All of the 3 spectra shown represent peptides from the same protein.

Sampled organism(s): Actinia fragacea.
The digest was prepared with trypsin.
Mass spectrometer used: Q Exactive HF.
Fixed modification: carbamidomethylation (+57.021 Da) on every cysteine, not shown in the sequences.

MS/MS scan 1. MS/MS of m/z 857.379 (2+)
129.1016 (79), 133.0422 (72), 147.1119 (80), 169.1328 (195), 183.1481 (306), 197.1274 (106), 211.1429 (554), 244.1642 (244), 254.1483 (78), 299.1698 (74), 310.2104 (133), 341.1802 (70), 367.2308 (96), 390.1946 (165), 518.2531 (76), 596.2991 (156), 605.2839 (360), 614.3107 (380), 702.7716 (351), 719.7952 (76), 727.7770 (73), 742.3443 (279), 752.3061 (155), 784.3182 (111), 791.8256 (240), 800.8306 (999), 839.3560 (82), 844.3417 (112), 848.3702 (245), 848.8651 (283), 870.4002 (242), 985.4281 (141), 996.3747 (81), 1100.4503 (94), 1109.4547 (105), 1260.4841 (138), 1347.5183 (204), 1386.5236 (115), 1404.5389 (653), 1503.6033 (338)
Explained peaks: 147.11 (y(1) +K), 390.19 (y(3) +NE), 518.25 (y(4) +Q), 605.28 (y(5) +S), 742.34 (y(6) +H), 870.40 (y(8) +GA), 985.43 (y(9) +D), 1100.45 (y(10) +D), 1260.48 (y(11) +C), 1347.52 (y(12) +S), 1404.54 (y(13) +G), 702.77 (y(13)++), 1503.60 (y(14) +V), 752.31 (y(14)++), 800.83 (y(15)++ +P), 211.14 (b(2) +LP), 310.21 (b(3) +V), 367.23 (b(4) +G), 844.34 (b(8)), 1109.45 (b(11) +GAH), 719.80 (b(14)++ +SQN), 784.32 (b(15)++ +E), 129.10 (y(1)-H2O), 1386.52 (y(13)-H2O), 791.83 (y(15)-H2O++), 183.15 (a(2)), 848.37 (precursor-H2O++), 848.87 (precursor-NH3++), 169.13 (internal PV-CO), 197.13 (internal PV), 254.15 (internal PVG), 341.18 (internal PVGS), 133.04 (imm. C(cam))
Peptide: LPVGSCDDGAHSQNEK
Chance of being right: 99%

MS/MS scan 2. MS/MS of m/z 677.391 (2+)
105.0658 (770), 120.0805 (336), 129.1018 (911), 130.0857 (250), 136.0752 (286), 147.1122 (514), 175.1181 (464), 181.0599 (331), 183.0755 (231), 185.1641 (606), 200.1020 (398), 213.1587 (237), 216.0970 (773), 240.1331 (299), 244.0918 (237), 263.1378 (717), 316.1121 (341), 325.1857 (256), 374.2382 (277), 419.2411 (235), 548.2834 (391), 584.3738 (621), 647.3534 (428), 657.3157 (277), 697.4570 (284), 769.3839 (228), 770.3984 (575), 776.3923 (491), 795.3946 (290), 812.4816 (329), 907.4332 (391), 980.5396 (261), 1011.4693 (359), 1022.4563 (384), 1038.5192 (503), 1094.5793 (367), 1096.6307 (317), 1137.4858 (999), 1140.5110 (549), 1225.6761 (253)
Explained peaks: 147.11 (y(1) +K), 374.24 (y(3) +NI), 584.37 (y(5) +PI), 697.46 (y(6) +L), 812.48 (y(7) +D), 1096.63 (y(10) +NGI), 1225.68 (y(11) +E), 657.32 (b(6)), 770.40 (b(7) +L), 980.54 (b(9) +PI), 1094.58 (b(10) +N), 129.10 (y(1)-H2O), 130.09 (y(1)-NH3), 240.13 (b(2)-H2O), 325.19 (internal PIN)
Peptide: KENGIDLPINIK
Chance of being right: 99%

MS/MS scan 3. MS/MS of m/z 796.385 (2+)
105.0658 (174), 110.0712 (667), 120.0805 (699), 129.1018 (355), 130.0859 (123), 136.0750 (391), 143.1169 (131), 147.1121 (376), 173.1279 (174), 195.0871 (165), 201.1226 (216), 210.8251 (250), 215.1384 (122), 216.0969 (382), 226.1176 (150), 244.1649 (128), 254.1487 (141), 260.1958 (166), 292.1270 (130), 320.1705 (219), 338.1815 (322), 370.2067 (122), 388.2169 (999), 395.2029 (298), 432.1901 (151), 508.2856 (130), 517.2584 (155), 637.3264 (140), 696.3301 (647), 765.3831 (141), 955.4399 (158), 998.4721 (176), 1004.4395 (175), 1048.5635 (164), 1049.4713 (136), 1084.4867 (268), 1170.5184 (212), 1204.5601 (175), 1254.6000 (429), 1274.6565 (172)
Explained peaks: 147.11 (y(1) +K), 388.22 (y(4) +PGS), 517.26 (y(5) +E), 955.44 (y(9)), 1084.49 (y(10) +E), 1254.60 (y(12) +GI), 696.33 (y(13)++ +H), 201.12 (b(2) +SI), 338.18 (b(3) +H), 395.20 (b(4) +G), 508.29 (b(5) +I), 637.33 (b(6) +E), 765.38 (b(8) +GA), 1204.56 (b(11) +FYE), 129.10 (y(1)-H2O), 130.09 (y(1)-NH3), 370.21 (y(4)-H2O), 320.17 (b(3)-H2O), 173.13 (a(2)), 195.09 (internal HG), 110.07 (imm. H), 120.08 (imm. F), 136.08 (imm. Y)
Peptide: SIHGIEGAFYEPGSK
Chance of being right: 90%

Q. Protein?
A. Cytosolic non-specific dipeptidase-like isoform X1 (LOC116307316, A0A6P8J1E9, Actinia tenebrosa).

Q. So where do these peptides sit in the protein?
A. KENGIDLPINIK (150-161), SIHGIEGAFYEPGSK (317-331), LPVGSCDDGAHSQNEK (437-452).

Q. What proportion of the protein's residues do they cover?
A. The coverage comes to 43 of 475 residues, or 9%.